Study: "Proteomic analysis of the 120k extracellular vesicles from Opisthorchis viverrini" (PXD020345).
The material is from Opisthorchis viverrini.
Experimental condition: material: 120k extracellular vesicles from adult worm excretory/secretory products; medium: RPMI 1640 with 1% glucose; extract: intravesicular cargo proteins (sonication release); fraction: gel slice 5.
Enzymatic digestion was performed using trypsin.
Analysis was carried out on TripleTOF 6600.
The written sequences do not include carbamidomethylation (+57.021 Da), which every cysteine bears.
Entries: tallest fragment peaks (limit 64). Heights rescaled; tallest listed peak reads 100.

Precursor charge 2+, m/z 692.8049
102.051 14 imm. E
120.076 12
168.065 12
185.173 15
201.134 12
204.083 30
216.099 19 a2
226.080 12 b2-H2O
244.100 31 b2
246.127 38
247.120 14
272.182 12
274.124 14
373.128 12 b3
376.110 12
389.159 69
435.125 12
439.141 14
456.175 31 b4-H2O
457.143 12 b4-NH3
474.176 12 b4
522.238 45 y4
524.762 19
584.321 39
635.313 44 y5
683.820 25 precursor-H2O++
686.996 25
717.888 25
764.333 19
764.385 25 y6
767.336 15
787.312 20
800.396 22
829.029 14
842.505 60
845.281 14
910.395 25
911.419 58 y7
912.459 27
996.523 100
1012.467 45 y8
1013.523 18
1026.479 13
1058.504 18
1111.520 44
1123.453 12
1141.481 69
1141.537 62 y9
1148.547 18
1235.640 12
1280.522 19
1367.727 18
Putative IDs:
- NEETFEISQCK (99%)
Error: -1.7 ppm; Matched intensity: 33%; Observed mass: 1383.595 Da